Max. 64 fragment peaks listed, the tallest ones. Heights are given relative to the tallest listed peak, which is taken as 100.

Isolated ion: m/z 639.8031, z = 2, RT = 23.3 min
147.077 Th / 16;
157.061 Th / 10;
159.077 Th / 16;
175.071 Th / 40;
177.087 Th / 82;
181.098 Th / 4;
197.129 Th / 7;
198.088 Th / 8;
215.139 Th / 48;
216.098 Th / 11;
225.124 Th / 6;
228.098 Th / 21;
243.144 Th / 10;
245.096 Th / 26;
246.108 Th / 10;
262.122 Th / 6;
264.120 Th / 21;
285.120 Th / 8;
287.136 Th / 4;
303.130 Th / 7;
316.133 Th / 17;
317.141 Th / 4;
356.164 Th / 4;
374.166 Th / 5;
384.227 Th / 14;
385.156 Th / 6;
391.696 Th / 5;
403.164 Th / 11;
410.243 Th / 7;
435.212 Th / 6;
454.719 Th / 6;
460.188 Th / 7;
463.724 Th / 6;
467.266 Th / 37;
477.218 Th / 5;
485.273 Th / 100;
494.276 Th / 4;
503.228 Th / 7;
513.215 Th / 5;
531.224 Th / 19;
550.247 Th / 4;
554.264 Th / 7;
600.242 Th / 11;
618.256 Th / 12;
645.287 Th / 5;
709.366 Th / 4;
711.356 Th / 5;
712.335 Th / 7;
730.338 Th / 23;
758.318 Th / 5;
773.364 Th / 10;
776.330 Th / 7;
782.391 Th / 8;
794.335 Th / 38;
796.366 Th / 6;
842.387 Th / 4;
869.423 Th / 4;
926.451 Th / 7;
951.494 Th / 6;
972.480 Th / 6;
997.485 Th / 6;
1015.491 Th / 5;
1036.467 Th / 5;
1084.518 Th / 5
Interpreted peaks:
b3: 485.273
y2: 177.087
a2: 215.139
int. SS: 175.071
y9: 794.335
b3-H2O: 467.266
int. PM[+15.9949]: 245.096
y9-CH4SO: 730.338
y3: 264.120
int. PM[+15.9949]ASGA: 531.224
int. PM[+15.9949]A: 316.133
int. SS-CO: 147.077
y2-H2O: 159.077
int. ASG: 216.098
int. PM[+15.9949]AS: 403.164
y3-H2O: 246.108
int. SS-H2O: 157.061
b6-H2O: 782.391
int. ASG-H2O: 198.088
y9-H2O: 776.330
b5-NH3: 712.335
int. PM[+15.9949]ASG: 460.188
int. SGAS: 303.130
b8-H2O^2: 463.724
b9-H2O: 997.485
y10-CH4SO: 972.480
b2-H2O: 225.124
b9-CH4SO: 951.494
b7-H2O^2: 435.212
b9: 1015.491
y10: 1036.467
b6-H2O^2: 391.696
b5-H2O: 711.356
b10-H2O: 1084.518
y5-H2O: 374.166
int. ASGA: 287.136
y7: 550.247
b7-H2O: 869.423
Match: ELK[+114.0429]PM[+15.9949]ASGASSA (90%)
Modifications: a diglycine remnant of ubiquitin on K3 and oxidation on M5 | Backbone bonds with an ion: 5 of 11 | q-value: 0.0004 | Source protein: Choline transporter-like protein 1 (SLC44A1, Q8WWI5) | Residues: 646-657 | Neutral mass: 1277.592 Da

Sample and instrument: Sample species: Homo sapiens. Sample details: strain: HAP1; material: cells; dose: 5 µM; time: 4 hours; extract: diGly (ubiquitin remnant) peptide enrichment. Proteins were cut into peptides with trypsin. Instrument used: Q Exactive Plus. Fragmentation used: HCD.